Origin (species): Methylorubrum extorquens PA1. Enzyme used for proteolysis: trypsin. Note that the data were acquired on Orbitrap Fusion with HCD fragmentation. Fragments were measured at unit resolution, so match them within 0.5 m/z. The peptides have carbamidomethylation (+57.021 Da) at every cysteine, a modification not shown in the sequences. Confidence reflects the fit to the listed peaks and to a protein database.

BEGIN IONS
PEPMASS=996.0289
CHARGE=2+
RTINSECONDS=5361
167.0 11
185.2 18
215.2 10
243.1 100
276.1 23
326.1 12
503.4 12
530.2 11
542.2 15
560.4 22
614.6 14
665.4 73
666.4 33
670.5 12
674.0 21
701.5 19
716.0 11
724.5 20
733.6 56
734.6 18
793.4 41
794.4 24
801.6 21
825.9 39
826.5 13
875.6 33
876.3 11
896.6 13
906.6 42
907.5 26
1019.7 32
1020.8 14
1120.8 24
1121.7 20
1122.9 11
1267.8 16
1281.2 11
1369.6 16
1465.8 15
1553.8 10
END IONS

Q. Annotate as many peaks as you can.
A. y2 = 276.1 | y5 = 665.4 | y6 = 793.4 | y7 = 906.6 | y8 = 1019.7 | y9 = 1120.8 | y10 = 1267.8 | y12 = 1465.8 | y12(2+) = 733.6 | y14(2+) = 825.9 | b2 = 243.1 | b7 = 724.5 | a2 = 215.2 | y5 13C = 666.4 | y6 13C = 794.4 | y7 13C = 907.5 | y8 13C = 1020.8 | y9 13C = 1121.7

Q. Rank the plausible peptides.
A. LEVPSPTFTLIQPYETR
Reliability: firm

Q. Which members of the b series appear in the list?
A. b2 and b7.